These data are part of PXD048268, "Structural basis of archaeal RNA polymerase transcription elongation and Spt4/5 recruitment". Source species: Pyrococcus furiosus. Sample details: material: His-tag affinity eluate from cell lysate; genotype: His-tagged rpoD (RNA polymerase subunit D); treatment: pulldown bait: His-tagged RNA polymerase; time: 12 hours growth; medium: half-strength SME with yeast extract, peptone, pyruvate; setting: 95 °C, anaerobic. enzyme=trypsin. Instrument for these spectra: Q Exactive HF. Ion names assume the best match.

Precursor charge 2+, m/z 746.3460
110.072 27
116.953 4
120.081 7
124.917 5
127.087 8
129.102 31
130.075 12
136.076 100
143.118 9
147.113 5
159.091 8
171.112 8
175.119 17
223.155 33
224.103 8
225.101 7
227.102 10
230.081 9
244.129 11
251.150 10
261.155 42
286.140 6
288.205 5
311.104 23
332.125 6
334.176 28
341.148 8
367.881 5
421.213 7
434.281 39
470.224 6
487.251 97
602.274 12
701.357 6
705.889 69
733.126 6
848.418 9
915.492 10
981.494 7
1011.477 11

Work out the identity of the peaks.
Y immonium	136.076
y4	487.251
y2	261.155
y1-H2O	129.102
b3	334.176
internal YM[+15.9949]	311.104
y5	602.274
y2-NH3	244.129
y8	1011.477
internal PE	227.102
a2	143.118
y7	848.418
b2	171.112
internal PEN	341.148
F immonium	120.081
y4-NH3	470.224
y1	147.113

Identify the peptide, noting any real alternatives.
- LGYM[+15.9949]YFVDPENK (prob. 99%)

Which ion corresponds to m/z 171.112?
You are looking at b2 at m/z 171.112, which corresponds to the first 2 residues (LG), charge 1+.

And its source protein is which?
Alanine aminotransferase (PFDSM3638_07520, A0A5C0XTE2), residues 246 to 257.

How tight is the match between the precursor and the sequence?
A theoretical m/z of 746.3449 puts the error at +1.5 ppm.